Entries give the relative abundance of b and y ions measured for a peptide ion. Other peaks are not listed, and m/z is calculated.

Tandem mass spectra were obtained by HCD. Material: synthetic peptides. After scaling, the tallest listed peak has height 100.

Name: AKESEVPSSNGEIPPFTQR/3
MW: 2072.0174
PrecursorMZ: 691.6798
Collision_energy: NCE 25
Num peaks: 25
175.12 1 y1
200.14 1 b2
324.68 4 y5++
373.20 78 y6++
429.75 2 y7++
543.76 2 b11++
545.26 3 b5
551.29 2 y4
608.28 9 b12++
644.33 21 b6
648.35 14 y5
664.82 6 b13++
715.36 6 y13++
741.38 2 b7
745.40 100 y6
764.89 1 y14++
828.41 1 b8
858.48 9 y7
915.44 2 b9
987.53 2 y8
1029.48 2 b10
1044.55 2 y9
1086.51 1 b11
1215.55 19 b12
1328.63 16 b13

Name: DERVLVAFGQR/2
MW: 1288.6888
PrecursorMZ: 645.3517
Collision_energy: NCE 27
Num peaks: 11
175.12 3 y1
401.18 2 b3
523.32 9 y9++
578.30 2 y5
587.84 100 y10++
677.37 2 y6
712.40 2 b6
783.44 1 b7
790.46 2 y7
889.53 3 y8
930.50 2 b8

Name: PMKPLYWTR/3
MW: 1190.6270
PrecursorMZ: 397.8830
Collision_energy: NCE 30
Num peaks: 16
175.12 21 y1
229.10 12 b2
276.17 34 y2
284.17 3 b5++
313.16 3 y4++
357.20 10 b3
418.23 18 y6++
454.25 2 b4
462.25 100 y3
482.27 9 y7++
547.79 2 y8++
567.33 5 b5
625.31 66 y4
730.40 2 b6
738.39 13 y5
835.45 71 y6

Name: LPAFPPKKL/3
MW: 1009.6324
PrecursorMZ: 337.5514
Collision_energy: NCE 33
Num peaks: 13
132.10 13 y1
211.14 3 b2
260.20 30 y2
282.18 2 b3
291.70 21 y5++
365.24 3 y6++
388.29 9 y3
429.25 3 b4
449.28 1 y8++
485.34 32 y4
582.40 100 y5
729.47 8 y6
800.50 5 y7

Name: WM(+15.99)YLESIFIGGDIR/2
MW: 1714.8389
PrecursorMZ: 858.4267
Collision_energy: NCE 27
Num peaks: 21
175.12 8 y1
288.20 50 y2
334.12 91 b2
403.23 3 y3
460.25 9 y4
497.19 49 b3
517.27 73 y5
610.27 22 b4
630.36 37 y6
739.31 19 b5
765.39 5 y13++
777.43 100 y7
890.51 33 y8
939.43 10 b7
977.54 83 y9
1086.50 6 b8
1106.58 83 y10
1199.58 4 b9
1219.67 49 y11
1382.73 91 y12
1529.77 3 y13

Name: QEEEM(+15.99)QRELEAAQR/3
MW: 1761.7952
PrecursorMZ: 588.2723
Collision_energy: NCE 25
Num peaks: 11
258.11 17 b2
374.21 25 y3
445.25 58 y4
486.76 42 y8++
550.79 58 y9++
574.29 83 y5
624.31 58 y10++
687.38 17 y6
688.83 58 y11++
753.35 100 y12++
817.88 25 y13++

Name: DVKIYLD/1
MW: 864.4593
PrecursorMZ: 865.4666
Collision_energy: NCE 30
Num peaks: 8
215.10 4 b2
247.13 4 y2
343.20 33 b3
456.28 100 b4
619.34 48 b5
651.37 15 y5
732.43 20 b6
750.44 6 y6

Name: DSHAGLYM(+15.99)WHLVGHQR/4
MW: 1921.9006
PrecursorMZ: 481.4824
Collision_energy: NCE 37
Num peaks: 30
175.12 27 y1
203.07 3 b2
220.62 19 y3++
249.13 10 y4++
282.83 8 y7+++
298.67 6 y5++
303.18 45 y2
340.13 34 b3
344.85 3 y8+++
355.21 7 y6++
411.16 18 b4
423.74 61 y7++
440.24 20 y3
448.22 5 y10+++
468.18 53 b5
476.22 2 b12+++
497.26 94 y4
516.78 17 y8++
581.27 39 b6
590.30 11 y9++
596.33 100 y5
607.76 2 b10++
671.83 10 y10++
709.41 80 y6
744.33 15 b7
756.88 1 y12++
846.47 29 y7
891.37 4 b8
1032.55 8 y8
1077.45 2 b9

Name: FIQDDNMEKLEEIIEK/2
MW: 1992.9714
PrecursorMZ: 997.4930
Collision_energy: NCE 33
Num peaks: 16
147.11 100 y1
261.16 92 b2
276.16 100 y2
389.24 100 y3
502.32 42 y4
631.37 50 y5
688.36 33 y11++
760.41 50 y6
803.39 33 y13++
867.42 100 y14++
873.49 58 y7
1001.59 33 y8
1130.63 33 y9
1261.67 33 y10
1605.75 83 b13
1718.83 33 b14

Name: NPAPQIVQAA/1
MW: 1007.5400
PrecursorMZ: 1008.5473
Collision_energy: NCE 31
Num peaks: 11
212.10 58 b2
283.14 46 b3
289.15 7 y3
508.25 32 b5
621.34 44 b6
720.40 34 b7
726.41 100 y7
797.45 8 y8
848.46 13 b8
894.50 10 y9
919.50 15 b9

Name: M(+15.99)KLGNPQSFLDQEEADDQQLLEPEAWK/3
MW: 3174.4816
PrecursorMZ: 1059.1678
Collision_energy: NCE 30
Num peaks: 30
147.11 6 y1
276.14 6 b2
333.19 16 y2
389.22 6 b3
404.23 13 y3
446.24 2 b4
533.27 5 y4
560.29 15 b5
624.31 3 b11++
630.32 100 y5
688.34 10 b12++
759.37 29 y6
785.40 8 b7
817.38 2 b14++
852.90 2 b15++
872.45 37 y7
910.41 5 b16++
967.93 2 b17++
985.54 25 y8
1019.50 8 b9
1031.95 2 b18++
1095.98 2 b19++
1113.59 8 y9
1132.58 9 b10
1152.53 5 b20++
1241.65 4 y10
1247.61 8 b11
1356.68 5 y11
1471.71 8 y12
1542.74 6 y13